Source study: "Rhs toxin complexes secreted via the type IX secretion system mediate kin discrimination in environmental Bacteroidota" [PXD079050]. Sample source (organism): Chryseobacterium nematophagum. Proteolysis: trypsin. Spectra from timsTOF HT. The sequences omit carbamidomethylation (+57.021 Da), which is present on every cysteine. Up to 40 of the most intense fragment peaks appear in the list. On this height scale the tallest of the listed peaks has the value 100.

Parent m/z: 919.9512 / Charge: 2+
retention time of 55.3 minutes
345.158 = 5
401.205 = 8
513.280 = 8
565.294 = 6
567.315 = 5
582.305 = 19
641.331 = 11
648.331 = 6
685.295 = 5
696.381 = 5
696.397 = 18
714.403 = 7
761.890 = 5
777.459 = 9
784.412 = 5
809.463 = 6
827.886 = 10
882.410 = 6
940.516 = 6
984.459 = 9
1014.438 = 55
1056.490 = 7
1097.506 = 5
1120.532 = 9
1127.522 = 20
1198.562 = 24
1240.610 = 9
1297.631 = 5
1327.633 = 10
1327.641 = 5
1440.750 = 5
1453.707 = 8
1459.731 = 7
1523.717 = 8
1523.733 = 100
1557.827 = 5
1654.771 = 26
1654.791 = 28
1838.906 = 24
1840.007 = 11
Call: LAMPEVTEEM(+15.99)FLDGLK - 90%
Molecular formula: C81H131N17O27S2
Share of listed intensity explained: 36%
Bond coverage: 5 of 15
Peaks accounted for: 641.331 b6; 827.886 y14++; 1097.506 y9; 1198.562 y10; 1297.631 y11; 1459.731 y13-CH4SO; 1523.733 y13; 1654.771 y14